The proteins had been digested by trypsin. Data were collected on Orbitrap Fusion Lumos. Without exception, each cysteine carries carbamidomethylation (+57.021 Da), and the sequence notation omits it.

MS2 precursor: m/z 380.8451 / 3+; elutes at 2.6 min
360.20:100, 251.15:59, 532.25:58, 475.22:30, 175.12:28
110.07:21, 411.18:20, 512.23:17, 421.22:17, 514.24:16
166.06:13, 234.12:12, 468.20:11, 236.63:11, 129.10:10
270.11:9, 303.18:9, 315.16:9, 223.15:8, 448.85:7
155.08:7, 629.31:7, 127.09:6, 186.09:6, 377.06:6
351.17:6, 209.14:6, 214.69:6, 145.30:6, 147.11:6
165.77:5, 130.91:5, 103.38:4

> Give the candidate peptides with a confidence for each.
LHCTPGDGQR (confident, 99%)

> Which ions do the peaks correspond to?
110.07 Imm-H, 127.09 int(PG-CO), 155.08 int(PG), 175.12 y1, 186.09 int(GQ), 223.15 a2, 251.15 b2, 270.11 int(PGD), 303.18 y2, 315.16 y6(2+), 360.20 y3, 411.18 b3, 475.22 y4, 512.23 b4, 514.24 y5-H2O, 532.25 y5, 629.31 y6

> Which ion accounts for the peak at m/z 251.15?
The signal at m/z 251.15 corresponds to b2, namely the first 2 residues (LH), charge 1+.